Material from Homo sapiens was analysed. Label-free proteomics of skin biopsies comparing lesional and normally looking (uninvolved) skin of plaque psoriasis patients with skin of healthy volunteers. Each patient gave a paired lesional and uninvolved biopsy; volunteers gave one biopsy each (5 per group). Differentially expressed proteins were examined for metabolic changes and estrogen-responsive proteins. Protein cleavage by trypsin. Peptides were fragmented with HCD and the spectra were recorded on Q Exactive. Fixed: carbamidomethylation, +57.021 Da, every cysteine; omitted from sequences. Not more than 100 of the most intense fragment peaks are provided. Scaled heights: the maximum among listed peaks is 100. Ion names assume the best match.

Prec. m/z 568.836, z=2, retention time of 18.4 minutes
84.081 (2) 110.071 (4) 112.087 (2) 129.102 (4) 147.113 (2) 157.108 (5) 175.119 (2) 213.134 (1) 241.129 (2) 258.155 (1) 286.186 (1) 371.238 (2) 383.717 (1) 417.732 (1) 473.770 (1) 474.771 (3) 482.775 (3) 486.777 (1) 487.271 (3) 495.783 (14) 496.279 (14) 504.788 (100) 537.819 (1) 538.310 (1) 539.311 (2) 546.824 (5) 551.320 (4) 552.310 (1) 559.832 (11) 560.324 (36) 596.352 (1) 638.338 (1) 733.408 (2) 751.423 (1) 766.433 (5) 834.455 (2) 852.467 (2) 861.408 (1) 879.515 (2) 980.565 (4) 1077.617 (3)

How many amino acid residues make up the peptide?
10 amino acid residues.

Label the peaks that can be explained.
147.113	y1
766.433	y7
383.717	y7^2+
879.515	y8
980.565	y9
258.155	b2
371.238	b3
596.352	b6
733.408	b7
834.455	b8
417.732	b8^2+
495.783	b9^2+
129.102	y1-H2O
286.186	y2-NH3
241.129	b2-NH3
486.777	b9-H2O^2+
487.271	b9-NH3^2+
559.832	precursor-H2O^2+
560.324	precursor-NH3^2+
84.081	immonium K-NH3
110.071	immonium H
112.087	immonium R-NH3

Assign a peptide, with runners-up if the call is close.
RTLPGAHTRK, probability 0.99

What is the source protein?
Collagen alpha-6(VI) chain (COL6A6, A6NMZ7), residues 1856 to 1865.